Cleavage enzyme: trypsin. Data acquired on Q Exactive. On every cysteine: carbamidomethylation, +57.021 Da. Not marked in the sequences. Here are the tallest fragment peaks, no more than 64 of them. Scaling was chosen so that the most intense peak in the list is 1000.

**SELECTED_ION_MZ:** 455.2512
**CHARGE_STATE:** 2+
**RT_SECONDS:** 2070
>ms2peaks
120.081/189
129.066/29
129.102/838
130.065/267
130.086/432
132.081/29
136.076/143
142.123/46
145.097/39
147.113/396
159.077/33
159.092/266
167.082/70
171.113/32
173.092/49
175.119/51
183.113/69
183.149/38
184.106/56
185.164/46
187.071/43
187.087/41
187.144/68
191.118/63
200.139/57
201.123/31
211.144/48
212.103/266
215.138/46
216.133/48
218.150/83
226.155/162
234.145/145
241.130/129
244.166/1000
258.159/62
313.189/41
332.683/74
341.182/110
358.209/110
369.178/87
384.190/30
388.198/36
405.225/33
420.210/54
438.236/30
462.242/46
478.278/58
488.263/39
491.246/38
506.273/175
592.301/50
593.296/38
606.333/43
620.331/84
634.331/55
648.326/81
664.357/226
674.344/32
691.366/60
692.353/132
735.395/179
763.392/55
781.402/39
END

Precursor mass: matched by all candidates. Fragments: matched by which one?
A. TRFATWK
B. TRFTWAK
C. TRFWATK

The answer is B.

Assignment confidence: 0.98
Fragment ions:
immonium F: 120.08
y1-H2O: 129.10
y1-NH3: 130.09
y1: 147.11
immonium W: 159.09
y2-H2O: 200.14
y2-NH3: 201.12
y2: 218.15
b2-NH3: 241.13
b2: 258.16
b3-NH3: 388.20
b3: 405.23
a4: 478.28
b4-H2O: 488.26
b4: 506.27
y5-H2O: 634.33
a5: 664.36
b5-H2O: 674.34
b5: 692.35
a6: 735.40
b6: 763.39